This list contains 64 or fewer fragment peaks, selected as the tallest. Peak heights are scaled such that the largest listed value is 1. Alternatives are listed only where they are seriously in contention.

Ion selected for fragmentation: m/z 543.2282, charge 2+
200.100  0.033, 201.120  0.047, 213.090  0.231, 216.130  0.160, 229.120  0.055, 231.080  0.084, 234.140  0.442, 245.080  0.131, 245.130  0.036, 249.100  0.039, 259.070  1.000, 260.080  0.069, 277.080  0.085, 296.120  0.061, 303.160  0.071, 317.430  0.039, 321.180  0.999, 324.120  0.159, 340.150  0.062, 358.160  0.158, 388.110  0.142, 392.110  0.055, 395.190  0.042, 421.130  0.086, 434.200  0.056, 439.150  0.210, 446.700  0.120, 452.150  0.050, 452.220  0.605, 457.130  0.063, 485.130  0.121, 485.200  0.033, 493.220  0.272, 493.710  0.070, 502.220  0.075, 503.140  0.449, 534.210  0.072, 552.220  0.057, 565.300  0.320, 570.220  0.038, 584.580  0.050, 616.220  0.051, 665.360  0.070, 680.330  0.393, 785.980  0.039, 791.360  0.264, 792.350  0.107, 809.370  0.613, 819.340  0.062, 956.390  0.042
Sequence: EM[Oxidation]EDLMSSK
Reliability: 99%
Chemical formula: C42H72N10O19S2
Mass error: +0.2 ppm
Cleavages seen: 6 of 8
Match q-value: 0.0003
Protein: Myosin-9 (Myh9, Q62812)
Taxon: Rattus norvegicus
Neutral mass: 1084.442 Da
Specificity: one end was not made by the enzyme
Assigned peaks: 321.180 -> y3, 452.220 -> y4, 565.300 -> y5, 680.330 -> y6, 809.370 -> y7, 956.390 -> y8, 277.080 -> b2, 216.130 -> y2-H2O, 434.200 -> y4-H2O, 791.360 -> y7-H2O, 792.350 -> y7-NH3, 259.070 -> b2-H2O, 388.110 -> b3-H2O, 503.140 -> b4-H2O, 616.220 -> b5-H2O, 229.120 -> int. DL, 245.130 -> int. LM, 340.150 -> int. EDL-H2O, 358.160 -> int. EDL, 392.110 -> int. M[Oxidation]ED

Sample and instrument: Organism: Rattus norvegicus. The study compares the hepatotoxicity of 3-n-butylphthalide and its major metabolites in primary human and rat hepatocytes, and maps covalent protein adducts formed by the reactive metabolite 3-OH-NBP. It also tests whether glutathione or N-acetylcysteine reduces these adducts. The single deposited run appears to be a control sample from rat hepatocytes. Digestion enzyme: trypsin. Spectra from Q Exactive HF-X.